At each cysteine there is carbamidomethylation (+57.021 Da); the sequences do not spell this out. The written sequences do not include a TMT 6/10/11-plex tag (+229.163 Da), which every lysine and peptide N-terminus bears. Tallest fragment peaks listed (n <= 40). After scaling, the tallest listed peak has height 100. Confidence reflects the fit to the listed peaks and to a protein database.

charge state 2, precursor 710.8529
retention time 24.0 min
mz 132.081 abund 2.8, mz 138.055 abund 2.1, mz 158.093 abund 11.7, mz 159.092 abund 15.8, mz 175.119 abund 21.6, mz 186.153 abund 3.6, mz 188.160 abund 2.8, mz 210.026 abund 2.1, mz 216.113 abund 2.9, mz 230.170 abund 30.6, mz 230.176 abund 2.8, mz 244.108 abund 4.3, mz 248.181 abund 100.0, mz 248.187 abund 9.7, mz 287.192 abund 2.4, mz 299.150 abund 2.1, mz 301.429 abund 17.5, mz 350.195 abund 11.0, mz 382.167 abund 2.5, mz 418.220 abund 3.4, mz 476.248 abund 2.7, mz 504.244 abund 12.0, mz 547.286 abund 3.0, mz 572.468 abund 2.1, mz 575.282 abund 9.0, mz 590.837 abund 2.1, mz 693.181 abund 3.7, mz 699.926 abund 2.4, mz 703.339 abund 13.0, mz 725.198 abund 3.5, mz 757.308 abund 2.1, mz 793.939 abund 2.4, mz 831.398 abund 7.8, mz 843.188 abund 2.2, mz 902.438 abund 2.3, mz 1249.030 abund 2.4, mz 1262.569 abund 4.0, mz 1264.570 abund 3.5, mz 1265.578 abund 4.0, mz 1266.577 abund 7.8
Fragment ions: 175.119 = y1, 418.220 = y3, 287.192 = b1, 504.244 = b3, 575.282 = b4, 703.339 = b5, 831.398 = b6, 902.438 = b7, 158.093 = y1-17, 476.248 = a3, 547.286 = a4, 159.092 = imm. W, 230.170 = tag ion
Call: GGCAQQATGWR 0.99
PTMs: only the fixed ones
Formula: C56[13C]4H94N19[15N]O18S
Theoretical neutral mass: 1419.6880 Da
Mass error: +2.3 ppm
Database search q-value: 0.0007
From protein: RNA binding motif protein 6 (Rbm6, S4R1W5)
Protein's organism: Mus musculus
Neutral mass: 1419.691 Da

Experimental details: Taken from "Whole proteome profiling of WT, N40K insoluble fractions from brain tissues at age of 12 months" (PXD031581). The sample under study is from Mus musculus. Insoluble proteome of hippocampus from 12-month-old wild-type and N40K transgenic mice (splicing-related Alzheimer's disease model) was profiled to find protein changes in insoluble fractions. Samples were TMT-multiplexed and fractionated by basic pH reverse-phase chromatography before LC-MS/MS. Experimental condition: run type: fraction series; material: hippocampus; time: 12 months of age; extract: RIPA-insoluble fraction (8 M urea, 2% SDS); tmt mix: wild type and N40K transgenic; fraction: 35. The sample was digested using trypsin. Instrument: Q Exactive HF (fragmentation by HCD).